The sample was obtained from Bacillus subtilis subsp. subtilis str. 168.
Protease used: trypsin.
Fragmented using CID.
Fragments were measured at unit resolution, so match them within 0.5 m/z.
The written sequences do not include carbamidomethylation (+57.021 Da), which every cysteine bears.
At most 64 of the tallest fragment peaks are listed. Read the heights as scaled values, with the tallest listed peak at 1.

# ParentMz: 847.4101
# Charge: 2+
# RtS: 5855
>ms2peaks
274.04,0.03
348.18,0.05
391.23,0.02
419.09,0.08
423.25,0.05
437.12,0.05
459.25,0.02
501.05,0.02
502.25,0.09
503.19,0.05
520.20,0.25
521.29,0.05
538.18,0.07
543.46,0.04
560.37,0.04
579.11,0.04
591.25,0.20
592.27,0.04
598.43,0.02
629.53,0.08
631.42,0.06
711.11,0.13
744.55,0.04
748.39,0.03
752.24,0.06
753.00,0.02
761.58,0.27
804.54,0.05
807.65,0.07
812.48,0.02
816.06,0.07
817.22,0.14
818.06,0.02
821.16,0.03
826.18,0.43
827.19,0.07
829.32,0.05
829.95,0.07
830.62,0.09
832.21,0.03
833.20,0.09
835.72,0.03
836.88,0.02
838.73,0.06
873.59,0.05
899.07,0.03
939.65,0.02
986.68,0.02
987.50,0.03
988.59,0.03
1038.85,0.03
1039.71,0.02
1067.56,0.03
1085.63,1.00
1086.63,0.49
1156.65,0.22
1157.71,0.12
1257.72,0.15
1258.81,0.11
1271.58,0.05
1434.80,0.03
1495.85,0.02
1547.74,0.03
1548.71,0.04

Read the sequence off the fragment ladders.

With m/z 847.4101 and charge 2+, the precursor has a neutral mass of 1692.806 Da.

y series (read from the C-terminus; start 19.018, water plus a proton):
y ion 423.25: +404.23 = a stretch of undetermined residues
y ion 560.37: +137.12 = H
y ion 631.42: +71.05 = A
y ion 744.55: +113.13 = L/I
y ion 873.59: +129.04 = E
y ion 1085.63: +212.04 = possibly D + P, or L/I + V
y ion 1156.65: +71.02 = A
y ion 1257.72: +101.07 = T
Intact peptide (MH+) less the final y ion: 436.09 = a stretch of undetermined residues

Beginning at a proton (1.007), read the b ions from the N-terminus:
b2 274.04: +273.03 = possibly C(+57.02) + L/I, or S + W
b3 437.12: +163.08 = Y
b4 538.18: +101.06 = T
b ion 1271.58: +733.40 = a stretch of undetermined residues
b ion 1434.80: +163.22 = Y
b ion 1547.74: +112.94 = L/I
Step from the last b ion to MH+ less water: 128.06 = K/Q

Partial sequence: [gap 273.03]YTA[gap 212.04]ELAHYL(K/Q). Mass does not tell L from I, so L stands for either.

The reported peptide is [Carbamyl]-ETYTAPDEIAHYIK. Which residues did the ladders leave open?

[Carbamyl]-ET accounts for the 273.03 gap (calc. 273.096).
PD accounts for the 212.04 gap (calc. 212.080).
Total: 1692.800 Da calculated, 1692.806 Da from the precursor.

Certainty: very likely, 85%
Peak identities: 1085.63 (y9), 1086.63 (y9 isotope), 761.58 (y13++), 520.20 (b4-H2O), 1156.65 (y10), 591.25 (b5-H2O), 1257.72 (y11), 711.11 (y12++), 1157.71 (y10 isotope), 1258.81 (y11 isotope), 419.09 (b3-H2O), 629.53 (y11++), 538.18 (b4), 631.42 (y5), 873.59 (y7), 1271.58 (b11), 437.12 (b3), 423.25 (y3), 560.37 (y4), 744.55 (y6), 1548.71 (b13 isotope), 1547.74 (b13), 1434.80 (b12), 1067.56 (y9-H2O), 274.04 (b2)